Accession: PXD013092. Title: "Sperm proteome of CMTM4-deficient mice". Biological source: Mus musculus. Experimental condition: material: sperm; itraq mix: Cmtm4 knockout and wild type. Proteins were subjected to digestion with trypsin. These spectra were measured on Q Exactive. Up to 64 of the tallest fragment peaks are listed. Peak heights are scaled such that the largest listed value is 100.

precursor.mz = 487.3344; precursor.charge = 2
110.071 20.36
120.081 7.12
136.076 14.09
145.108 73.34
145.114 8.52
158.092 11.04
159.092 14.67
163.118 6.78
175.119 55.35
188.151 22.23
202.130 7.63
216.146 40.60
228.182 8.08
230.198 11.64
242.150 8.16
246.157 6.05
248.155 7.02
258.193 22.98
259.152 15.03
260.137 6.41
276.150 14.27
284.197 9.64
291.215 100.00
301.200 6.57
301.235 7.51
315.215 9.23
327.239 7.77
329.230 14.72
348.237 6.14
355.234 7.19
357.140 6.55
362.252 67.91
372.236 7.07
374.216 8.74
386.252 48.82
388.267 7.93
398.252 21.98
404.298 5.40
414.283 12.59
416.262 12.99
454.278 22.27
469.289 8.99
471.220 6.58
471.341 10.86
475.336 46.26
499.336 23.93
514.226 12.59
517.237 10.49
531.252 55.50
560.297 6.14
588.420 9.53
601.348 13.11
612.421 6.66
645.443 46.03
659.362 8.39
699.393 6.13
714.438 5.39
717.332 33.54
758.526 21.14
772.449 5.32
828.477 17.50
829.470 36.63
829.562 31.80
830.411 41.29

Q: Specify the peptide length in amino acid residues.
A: 7 amino acid residues.

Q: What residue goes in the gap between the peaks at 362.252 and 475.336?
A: A gap of 113.084 fits leucine or isoleucine (L/I), residue mass 113.084.

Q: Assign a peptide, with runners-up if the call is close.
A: (itraq4)-GAIILAK(itraq4), good, 95%

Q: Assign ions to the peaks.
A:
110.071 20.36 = none
120.081 7.12 = none
136.076 14.09 = none
145.108 73.34 = cleaved tag
145.114 8.52 = none
158.092 11.04 = none
159.092 14.67 = none
163.118 6.78 = none
175.119 55.35 = none
188.151 22.23 = none
202.130 7.63 = b1
216.146 40.60 = none
228.182 8.08 = none
230.198 11.64 = none
242.150 8.16 = none
246.157 6.05 = none
248.155 7.02 = none
258.193 22.98 = none
259.152 15.03 = none
260.137 6.41 = none
276.150 14.27 = none
284.197 9.64 = none
291.215 100.00 = y1
301.200 6.57 = none
301.235 7.51 = none
315.215 9.23 = none
327.239 7.77 = none
329.230 14.72 = none
348.237 6.14 = none
355.234 7.19 = none
357.140 6.55 = none
362.252 67.91 = y2
372.236 7.07 = none
374.216 8.74 = none
386.252 48.82 = b3
388.267 7.93 = none
398.252 21.98 = none
404.298 5.40 = none
414.283 12.59 = none
416.262 12.99 = none
454.278 22.27 = none
469.289 8.99 = none
471.220 6.58 = none
471.341 10.86 = a4
475.336 46.26 = y3
499.336 23.93 = b4
514.226 12.59 = none
517.237 10.49 = none
531.252 55.50 = none
560.297 6.14 = none
588.420 9.53 = y4
601.348 13.11 = none
612.421 6.66 = b5
645.443 46.03 = none
659.362 8.39 = none
699.393 6.13 = none
714.438 5.39 = none
717.332 33.54 = none
758.526 21.14 = none
772.449 5.32 = none
828.477 17.50 = none
829.470 36.63 = none
829.562 31.80 = none
830.411 41.29 = none

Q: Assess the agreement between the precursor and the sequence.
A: With a calculated m/z of 487.3360, the error comes to -3.4 ppm.